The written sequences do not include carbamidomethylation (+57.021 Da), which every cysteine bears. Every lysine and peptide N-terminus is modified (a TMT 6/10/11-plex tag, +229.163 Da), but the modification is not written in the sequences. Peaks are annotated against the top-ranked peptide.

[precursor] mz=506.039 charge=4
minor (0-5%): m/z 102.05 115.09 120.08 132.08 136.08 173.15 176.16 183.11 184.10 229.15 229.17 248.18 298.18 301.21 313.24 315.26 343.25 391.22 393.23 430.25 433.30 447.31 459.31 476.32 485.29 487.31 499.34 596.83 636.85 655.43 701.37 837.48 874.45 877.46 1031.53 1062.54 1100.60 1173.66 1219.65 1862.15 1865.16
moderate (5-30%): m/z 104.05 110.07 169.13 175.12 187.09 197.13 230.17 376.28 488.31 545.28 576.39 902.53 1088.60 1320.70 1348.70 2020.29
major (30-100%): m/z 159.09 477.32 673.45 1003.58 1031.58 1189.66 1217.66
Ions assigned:
| m/z | ion |
|---|---|
| 376.28 | y1 +K |
| 477.32 | y2 +T |
| 576.39 | y3 +V |
| 673.45 | y4 +P |
| 301.21 | b1 +A |
| 430.25 | b2 +E |
| 545.28 | b3 +D |
| 902.53 | b4 +K |
| 1031.58 | b5 +E |
| 1217.66 | b6 +W |
| 1348.70 | b7 +M |
| 459.31 | y2-H2O |
| 655.43 | y4-H2O |
| 1003.58 | a5 |
| 1189.66 | a6 |
| 1320.70 | a7 |
| 169.13 | int. PV-CO |
| 197.13 | int. PV |
| 298.18 | int. PVT |
| 487.31 | int. KE |
| 102.05 | imm(E) |
| 104.05 | imm(M) |
| 159.09 | imm(W) |
| 230.17 | intact tag |
Peptide matches: {"AEDKEWMPVTK": "99%"}
Mods: only the fixed ones
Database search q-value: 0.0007
Organism: Homo sapiens
Measured neutral mass: 2020.127 Da
Residues whose order the peaks leave open: none

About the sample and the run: The specimen is from Homo sapiens. Protease: trypsin. Data acquired on Q Exactive HF-X. Note that fragments of known charge are reported as if singly charged.